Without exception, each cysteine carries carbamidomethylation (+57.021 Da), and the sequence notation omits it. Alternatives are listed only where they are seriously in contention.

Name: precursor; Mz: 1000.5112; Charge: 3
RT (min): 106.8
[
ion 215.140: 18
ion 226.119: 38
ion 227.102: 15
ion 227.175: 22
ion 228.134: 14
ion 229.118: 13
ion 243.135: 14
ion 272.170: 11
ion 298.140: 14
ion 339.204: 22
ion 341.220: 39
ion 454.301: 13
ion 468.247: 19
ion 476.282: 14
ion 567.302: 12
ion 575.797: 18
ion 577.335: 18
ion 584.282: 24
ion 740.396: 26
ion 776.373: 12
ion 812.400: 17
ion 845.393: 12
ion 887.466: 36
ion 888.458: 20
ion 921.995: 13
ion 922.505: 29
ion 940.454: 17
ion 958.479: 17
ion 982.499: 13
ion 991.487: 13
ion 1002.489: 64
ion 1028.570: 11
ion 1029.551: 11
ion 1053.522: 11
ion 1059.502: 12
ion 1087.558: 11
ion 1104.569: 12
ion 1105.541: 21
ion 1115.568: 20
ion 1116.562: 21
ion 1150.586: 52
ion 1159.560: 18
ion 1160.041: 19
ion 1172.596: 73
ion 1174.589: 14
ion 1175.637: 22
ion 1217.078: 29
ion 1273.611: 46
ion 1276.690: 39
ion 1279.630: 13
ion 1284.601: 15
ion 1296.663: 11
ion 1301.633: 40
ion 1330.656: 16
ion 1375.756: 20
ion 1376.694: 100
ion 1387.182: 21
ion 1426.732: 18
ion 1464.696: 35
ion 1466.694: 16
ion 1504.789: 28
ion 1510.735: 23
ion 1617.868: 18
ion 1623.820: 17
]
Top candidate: ILNILDSIDFSQEIPEPLQLDFFDR and a sodium ion in place of a proton (+21.982 Da), position not fixed by the fragments (probable, 90%)
Protein match: Nuclear pore complex protein Nup205 (NUP205, Q92621) | Protein positions: 1182-1206 | Organism: Homo sapiens
Interpreted peaks:
- y4, 584.282
- y6, 812.400
- y7, 940.454
- y8, 1053.522
- y9, 1150.586
- y9++, 575.797
- y10, 1279.630
- y11, 1376.694
- y17++, 1059.502
- y19++, 1159.560
- y20++, 1217.078
- y21++, 1273.611
- y23++, 1387.182
- b2, 227.175
- b3, 341.220
- b4, 454.301
- b13, 1510.735
- b14, 1623.820
- internal PLQ, 339.204
- internal EPLQ, 468.247

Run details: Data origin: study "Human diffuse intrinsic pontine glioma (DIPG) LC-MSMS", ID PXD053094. This sample is of Homo sapiens origin. Sample conditions: material: anti-Flag immunoprecipitate from whole-cell lysate; extract: Flag affinity pull-down, SDS-PAGE gel bands. Digestion was done with trypsin. Spectra were acquired by HCD fragmentation; the instrument was Q Exactive HF.